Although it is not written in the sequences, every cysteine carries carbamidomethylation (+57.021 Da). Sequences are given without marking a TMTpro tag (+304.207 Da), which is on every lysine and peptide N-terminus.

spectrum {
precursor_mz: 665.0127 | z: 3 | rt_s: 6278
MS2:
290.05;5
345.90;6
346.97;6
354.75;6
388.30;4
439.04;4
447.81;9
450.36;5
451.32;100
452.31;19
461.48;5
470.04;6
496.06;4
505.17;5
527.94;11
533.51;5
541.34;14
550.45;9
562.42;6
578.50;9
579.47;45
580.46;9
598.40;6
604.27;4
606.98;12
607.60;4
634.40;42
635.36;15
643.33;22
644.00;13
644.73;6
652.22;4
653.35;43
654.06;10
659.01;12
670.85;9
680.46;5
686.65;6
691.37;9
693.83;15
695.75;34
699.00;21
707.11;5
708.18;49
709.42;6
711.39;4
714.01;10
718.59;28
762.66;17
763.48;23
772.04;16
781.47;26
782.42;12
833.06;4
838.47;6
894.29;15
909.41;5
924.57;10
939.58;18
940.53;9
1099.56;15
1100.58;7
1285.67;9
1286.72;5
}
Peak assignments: 354.75 (y3++), 447.81 (y5++), 451.32 (y1), 452.31 (y1 M+1), 527.94 (y6++), 541.34 (b7-H2O++), 550.45 (b7++), 562.42 (y2-NH3), 578.50 (y7++), 579.47 (y2), 580.46 (y2 M+1), 606.98 (y8++), 634.40 (b3), 635.36 (b3 M+1), 643.33 (b9++), 659.01 (precursor-H2O+++), 680.46 (y9++), 691.37 (y3-NH3), 699.00 (b10-H2O++), 708.18 (b10++), 763.48 (b4-H2O), 772.04 (b11++), 781.47 (b4), 782.42 (b4 M+1), 838.47 (b5), 939.58 (b6), 940.53 (b6 M+1), 1099.56 (b7), 1100.58 (b7 M+1), 1285.67 (b9), 1286.72 (b9 M+1)
Shortlist:
* SEIFGTCGEEQK | 99%
Formula: C73[13C]14H139N17[15N]4O29S
Theoretical neutral mass: 1992.0119 Da
Intensity explained: 64%
Protein: Microtubule-actin cross-linking factor 1, isoforms 6/7 (MACF1, O94854)
Taxon: Homo sapiens
Residues the ladder does not order: S1-I3, G8-E9

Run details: Sampled organism(s): Homo sapiens. Sample details: strain: HEK293A; material: cells; extract: streptavidin pulldown of biotinylated proteins; multiplexed conditions: Galphaq(Q209L)-TurboID, Galphaq(wild type)-TurboID, TurboID-CaaX control. The peptides result from digestion with trypsin. For these measurements the instrument was Orbitrap Fusion and fragmentation was done by CID. Low-resolution MS/MS; allow 0.5 m/z on fragment masses.